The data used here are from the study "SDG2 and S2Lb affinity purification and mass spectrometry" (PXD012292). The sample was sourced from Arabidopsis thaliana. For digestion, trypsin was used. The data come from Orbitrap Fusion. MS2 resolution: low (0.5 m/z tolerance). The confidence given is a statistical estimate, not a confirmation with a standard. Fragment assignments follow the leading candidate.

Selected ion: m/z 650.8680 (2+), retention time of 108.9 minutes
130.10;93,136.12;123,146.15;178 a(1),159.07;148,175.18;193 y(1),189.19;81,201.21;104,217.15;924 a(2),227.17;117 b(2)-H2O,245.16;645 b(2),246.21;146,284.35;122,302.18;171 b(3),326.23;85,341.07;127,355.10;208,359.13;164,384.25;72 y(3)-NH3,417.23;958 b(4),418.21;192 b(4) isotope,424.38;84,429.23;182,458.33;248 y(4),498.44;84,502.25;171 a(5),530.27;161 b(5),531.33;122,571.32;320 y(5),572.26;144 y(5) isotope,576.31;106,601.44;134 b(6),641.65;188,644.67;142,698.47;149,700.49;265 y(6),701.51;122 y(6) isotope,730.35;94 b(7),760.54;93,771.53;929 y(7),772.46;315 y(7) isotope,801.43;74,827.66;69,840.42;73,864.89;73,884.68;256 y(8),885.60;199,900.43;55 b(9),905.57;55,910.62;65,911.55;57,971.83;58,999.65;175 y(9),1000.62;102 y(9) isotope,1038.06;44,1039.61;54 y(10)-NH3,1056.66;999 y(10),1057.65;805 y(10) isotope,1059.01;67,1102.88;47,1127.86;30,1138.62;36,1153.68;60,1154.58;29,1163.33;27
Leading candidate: [+26.0157]-FAGDIAEIGIIR, likely